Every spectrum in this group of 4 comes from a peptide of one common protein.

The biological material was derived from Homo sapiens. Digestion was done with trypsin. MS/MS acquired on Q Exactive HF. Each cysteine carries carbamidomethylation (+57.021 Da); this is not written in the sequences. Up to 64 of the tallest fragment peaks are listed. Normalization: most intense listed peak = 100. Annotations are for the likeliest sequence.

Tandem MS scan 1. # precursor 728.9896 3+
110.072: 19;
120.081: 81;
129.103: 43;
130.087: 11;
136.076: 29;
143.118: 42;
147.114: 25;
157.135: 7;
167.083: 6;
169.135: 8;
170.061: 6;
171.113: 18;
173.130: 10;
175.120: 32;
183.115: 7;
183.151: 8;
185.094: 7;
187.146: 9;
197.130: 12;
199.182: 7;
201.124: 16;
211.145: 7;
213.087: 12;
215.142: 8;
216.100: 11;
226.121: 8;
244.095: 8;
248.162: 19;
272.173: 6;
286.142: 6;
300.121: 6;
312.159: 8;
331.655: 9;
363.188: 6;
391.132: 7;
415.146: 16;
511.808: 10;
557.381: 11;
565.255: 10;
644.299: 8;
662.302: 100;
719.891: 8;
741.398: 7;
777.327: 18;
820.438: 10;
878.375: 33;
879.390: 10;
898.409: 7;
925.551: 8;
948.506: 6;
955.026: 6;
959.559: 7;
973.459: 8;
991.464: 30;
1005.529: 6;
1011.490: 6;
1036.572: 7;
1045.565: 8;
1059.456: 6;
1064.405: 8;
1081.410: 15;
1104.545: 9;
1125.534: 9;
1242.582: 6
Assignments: [(147.11, "y1 +K"), (248.16, "y2 +T"), (363.19, "y3 +D"), (565.26, "y5 +SD"), (662.30, "y6 +P"), (331.66, "y6(2+)"), (777.33, "y7 +D"), (878.38, "y8 +T"), (991.46, "y9 +L"), (1104.55, "y10 +I"), (171.11, "b2 +GL"), (1081.41, "b9"), (129.10, "y1-H2O"), (130.09, "y1-NH3"), (644.30, "y6-H2O"), (973.46, "y9-H2O"), (1064.41, "b9-NH3"), (143.12, "a2"), (167.08, "internal PS-H2O"), (185.09, "internal PS"), (187.15, "internal LT-CO"), (197.13, "internal LT-H2O"), (213.09, "internal DP"), (215.14, "internal LT"), (216.10, "internal NE-CO"), (244.10, "internal NE"), (300.12, "internal DPS"), (391.13, "internal EM(+15.99)N"), (415.15, "internal DPSD"), (120.08, "Imm-F")]
ID: GLFDEEM(+15.99)NEILTDPSDDTK (firm)

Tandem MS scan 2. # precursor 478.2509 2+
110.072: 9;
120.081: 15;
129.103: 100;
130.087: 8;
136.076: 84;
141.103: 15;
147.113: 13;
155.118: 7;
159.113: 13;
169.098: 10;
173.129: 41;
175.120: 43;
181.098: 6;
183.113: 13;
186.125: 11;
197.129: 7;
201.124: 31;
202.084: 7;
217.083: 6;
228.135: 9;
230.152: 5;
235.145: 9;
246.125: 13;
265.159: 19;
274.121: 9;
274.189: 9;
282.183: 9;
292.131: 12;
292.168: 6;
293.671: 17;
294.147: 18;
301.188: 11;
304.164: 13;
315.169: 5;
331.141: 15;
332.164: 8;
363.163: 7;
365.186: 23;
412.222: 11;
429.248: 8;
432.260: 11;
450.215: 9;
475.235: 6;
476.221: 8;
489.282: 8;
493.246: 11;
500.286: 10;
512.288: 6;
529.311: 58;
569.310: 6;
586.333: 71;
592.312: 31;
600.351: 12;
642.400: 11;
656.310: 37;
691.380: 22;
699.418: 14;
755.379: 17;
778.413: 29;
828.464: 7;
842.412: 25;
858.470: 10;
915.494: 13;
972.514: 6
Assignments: [(147.11, "y1 +K"), (294.15, "y2 +M(+15.99)"), (365.19, "y3 +A"), (493.25, "y4 +Q"), (656.31, "y5 +Y"), (755.38, "y6 +V"), (842.41, "y7 +S"), (201.12, "b2 +LS"), (129.10, "y1-H2O"), (130.09, "y1-NH3"), (230.15, "y2-CH4SO"), (301.19, "y3-CH4SO"), (429.25, "y4-CH4SO"), (475.24, "y4-H2O"), (476.22, "y4-NH3"), (592.31, "y5-CH4SO"), (691.38, "y6-CH4SO"), (778.41, "y7-CH4SO"), (183.11, "b2-H2O"), (282.18, "b3-H2O"), (173.13, "a2"), (136.08, "Imm-Y")]
ID: LSVYQAM(+15.99)K (firm)

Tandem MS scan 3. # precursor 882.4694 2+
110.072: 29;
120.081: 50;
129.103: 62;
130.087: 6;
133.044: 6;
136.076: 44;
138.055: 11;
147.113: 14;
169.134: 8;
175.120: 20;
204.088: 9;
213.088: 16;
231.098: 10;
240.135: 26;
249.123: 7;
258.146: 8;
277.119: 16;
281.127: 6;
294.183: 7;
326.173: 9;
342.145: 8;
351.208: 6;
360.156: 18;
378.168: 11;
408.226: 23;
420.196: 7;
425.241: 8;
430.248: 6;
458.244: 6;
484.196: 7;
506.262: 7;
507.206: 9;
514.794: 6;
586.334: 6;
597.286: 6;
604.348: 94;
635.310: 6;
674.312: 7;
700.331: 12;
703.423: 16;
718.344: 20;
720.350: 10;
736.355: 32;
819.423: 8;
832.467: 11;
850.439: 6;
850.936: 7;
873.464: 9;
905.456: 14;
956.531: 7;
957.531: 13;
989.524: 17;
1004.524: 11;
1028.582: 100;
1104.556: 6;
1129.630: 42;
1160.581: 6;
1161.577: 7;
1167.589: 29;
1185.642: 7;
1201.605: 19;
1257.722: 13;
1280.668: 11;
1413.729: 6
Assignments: [(147.11, "y1 +K"), (294.18, "y2 +F"), (351.21, "y3 +G"), (408.23, "y4 +G"), (604.35, "y6 +PV"), (703.42, "y7 +V"), (832.47, "y8 +E"), (1028.58, "y10 +PV"), (514.79, "y10(2+)"), (1129.63, "y11 +T"), (1257.72, "y12 +K"), (231.10, "b2 +ET"), (378.17, "b3 +F"), (507.21, "b4 +E"), (635.31, "b5 +K"), (736.36, "b6 +T"), (1160.58, "b10"), (1413.73, "b13 +PVG"), (129.10, "y1-H2O"), (130.09, "y1-NH3"), (213.09, "b2-H2O"), (360.16, "b3-H2O"), (718.34, "b6-H2O"), (873.46, "p-H2O(2+)"), (240.14, "internal EK-H2O"), (249.12, "internal TF"), (258.15, "internal EK"), (277.12, "internal FE"), (326.17, "internal PVE"), (425.24, "internal PVEV"), (458.24, "internal PVGGF"), (506.26, "internal TFEK"), (120.08, "Imm-F"), (1161.58, "b10 isotope")]
ID: ETFEKTPVEVPVGGFK (firm)

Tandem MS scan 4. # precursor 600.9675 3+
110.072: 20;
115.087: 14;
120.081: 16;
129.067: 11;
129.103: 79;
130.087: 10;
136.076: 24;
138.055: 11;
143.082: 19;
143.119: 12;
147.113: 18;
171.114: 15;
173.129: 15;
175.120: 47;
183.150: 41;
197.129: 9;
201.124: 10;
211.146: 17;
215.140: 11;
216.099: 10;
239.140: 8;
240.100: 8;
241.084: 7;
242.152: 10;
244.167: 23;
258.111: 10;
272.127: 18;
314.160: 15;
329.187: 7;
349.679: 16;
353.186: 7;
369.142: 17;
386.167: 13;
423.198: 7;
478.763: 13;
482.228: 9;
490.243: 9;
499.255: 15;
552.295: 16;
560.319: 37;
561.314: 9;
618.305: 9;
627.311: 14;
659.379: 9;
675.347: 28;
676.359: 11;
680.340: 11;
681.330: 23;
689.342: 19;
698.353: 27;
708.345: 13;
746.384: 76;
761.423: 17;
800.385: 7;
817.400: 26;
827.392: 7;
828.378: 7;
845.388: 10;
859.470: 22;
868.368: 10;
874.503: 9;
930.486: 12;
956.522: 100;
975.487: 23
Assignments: [(175.12, "y1 +R"), (560.32, "y5"), (675.35, "y6 +D"), (746.38, "y7 +A"), (859.47, "y8 +L"), (956.52, "y9 +P"), (478.76, "y9(2+)"), (258.11, "b2 +QE"), (386.17, "b3 +Q"), (499.26, "b4 +I"), (627.31, "b5 +Q"), (698.35, "b6 +A"), (845.39, "b7 +M(+15.99)"), (240.10, "b2-H2O"), (241.08, "b2-NH3"), (369.14, "b3-NH3"), (482.23, "b4-NH3"), (680.34, "b6-H2O"), (681.33, "b6-NH3"), (143.12, "internal AV-CO"), (171.11, "internal AV"), (183.15, "internal PL-CO"), (211.15, "internal PL"), (216.10, "internal SQ"), (242.15, "internal QI")]
ID: QEQIQAM(+15.99)PLADSQAVR (good)

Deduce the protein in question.
Plectin (PLEC, Q15149).